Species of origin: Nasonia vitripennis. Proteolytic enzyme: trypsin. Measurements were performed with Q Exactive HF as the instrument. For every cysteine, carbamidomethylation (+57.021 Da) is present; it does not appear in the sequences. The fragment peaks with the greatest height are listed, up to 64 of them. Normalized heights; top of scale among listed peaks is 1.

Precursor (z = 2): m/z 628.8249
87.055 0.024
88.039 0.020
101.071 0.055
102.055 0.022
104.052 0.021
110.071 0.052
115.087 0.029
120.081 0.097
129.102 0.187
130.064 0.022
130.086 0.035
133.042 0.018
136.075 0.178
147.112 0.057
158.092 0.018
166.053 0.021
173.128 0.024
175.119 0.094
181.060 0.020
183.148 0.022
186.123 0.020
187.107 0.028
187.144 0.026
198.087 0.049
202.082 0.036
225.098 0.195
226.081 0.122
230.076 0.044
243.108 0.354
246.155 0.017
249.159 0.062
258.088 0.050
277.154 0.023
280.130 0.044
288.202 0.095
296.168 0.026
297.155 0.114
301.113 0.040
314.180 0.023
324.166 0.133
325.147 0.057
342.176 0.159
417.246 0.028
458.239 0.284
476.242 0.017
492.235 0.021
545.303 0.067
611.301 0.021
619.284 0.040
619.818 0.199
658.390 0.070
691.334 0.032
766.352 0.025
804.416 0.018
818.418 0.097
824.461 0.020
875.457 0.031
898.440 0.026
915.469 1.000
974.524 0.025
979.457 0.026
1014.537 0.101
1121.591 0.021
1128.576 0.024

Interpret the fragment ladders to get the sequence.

The precursor appears at m/z 628.8249 with charge 2+; its neutral mass is 1255.635 Da.

y series read C-terminus first; origin at water plus a proton (19.018):
y1 175.119: +156.101 = R
y2 288.202: +113.083 = L/I
y3 417.246: +129.044 = E
y4 545.303: +128.057 = Q
y5 658.390: +113.087 = L/I
y6 818.418: +160.028 = C(+57.02)
y7 915.469: +97.051 = P
y8 1014.537: +99.068 = V
y9 1128.576: +114.039 = N
Going from the last y ion to the whole peptide (MH+): 128.07 = Q

From a start of one proton (1.007), the b ions read from the N-terminal end:
b2 243.108: +242.101 = a mass that would fit N + Q
b3 342.176: +99.068 = V

The peptide that matches is QNVPCIQELR, with a calculated mass of 1255.634 Da. The steps do not tell L from I, so the letters chosen there are not shown by the ladders.

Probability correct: 0.99
Interpreted peaks: 175.12 is y1; 288.20 is y2; 417.25 is y3; 545.30 is y4; 658.39 is y5; 818.42 is y6; 915.47 is y7; 458.24 is y7^2+; 1014.54 is y8; 1128.58 is y9; 243.11 is b2; 342.18 is b3; 158.09 is y1-17; 898.44 is y7-17; 225.10 is b2-18; 226.08 is b2-17; 324.17 is b3-18; 325.15 is b3-17; 101.07 is a1; 314.18 is a3; 619.82 is parent-18^2+; 258.09 is int(PC); 87.06 is Imm-N; 102.06 is Imm-E; 133.04 is Imm-C(cam)